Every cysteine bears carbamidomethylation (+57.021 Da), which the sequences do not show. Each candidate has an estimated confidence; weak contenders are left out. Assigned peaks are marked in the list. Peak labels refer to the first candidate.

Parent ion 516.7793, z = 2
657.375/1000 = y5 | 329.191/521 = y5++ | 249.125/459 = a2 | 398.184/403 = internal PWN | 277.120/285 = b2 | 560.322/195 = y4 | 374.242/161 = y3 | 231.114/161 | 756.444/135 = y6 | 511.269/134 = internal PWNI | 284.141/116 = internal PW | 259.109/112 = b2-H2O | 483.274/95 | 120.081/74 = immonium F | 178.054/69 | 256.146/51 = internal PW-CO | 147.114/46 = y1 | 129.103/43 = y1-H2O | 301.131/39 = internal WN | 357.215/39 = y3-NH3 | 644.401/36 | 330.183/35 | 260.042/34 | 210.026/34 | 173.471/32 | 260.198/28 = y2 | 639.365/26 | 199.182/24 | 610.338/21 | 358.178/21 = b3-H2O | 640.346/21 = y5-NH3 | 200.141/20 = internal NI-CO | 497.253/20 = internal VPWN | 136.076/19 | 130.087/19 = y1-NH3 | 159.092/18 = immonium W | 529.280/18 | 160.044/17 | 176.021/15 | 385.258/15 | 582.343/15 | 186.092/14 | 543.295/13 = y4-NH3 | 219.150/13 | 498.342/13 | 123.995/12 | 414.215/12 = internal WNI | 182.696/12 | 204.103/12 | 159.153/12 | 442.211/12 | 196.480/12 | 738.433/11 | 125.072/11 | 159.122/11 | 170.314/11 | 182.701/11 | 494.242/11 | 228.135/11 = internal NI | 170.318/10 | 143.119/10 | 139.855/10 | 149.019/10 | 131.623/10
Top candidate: EFVPWNIK - high, 99%
PTMs: none
Elemental formula: C51H73N11O12
Calculated monoisotopic mass: 1031.5440 Da
Intensity explained: 82%
Cleavages seen: 6 of 7
Protein: Trehalose synthase (treT, A0A6G7GT72)
Residues: 180-187
Observed mass: 1031.544 Da

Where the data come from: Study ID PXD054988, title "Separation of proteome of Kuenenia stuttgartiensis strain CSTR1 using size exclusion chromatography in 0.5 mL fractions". Species: Candidatus Kuenenia stuttgartensis. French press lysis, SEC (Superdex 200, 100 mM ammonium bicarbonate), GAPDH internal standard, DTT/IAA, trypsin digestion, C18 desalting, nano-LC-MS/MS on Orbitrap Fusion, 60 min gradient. Conditions of this sample: run type: fraction series; strain: CSTR1; material: cell extract; extract: size exclusion fraction F17 (0.5 mL); fraction: F17. Proteolytic enzyme: trypsin. The measurements used Orbitrap Fusion as the mass spectrometer and HCD for fragmentation.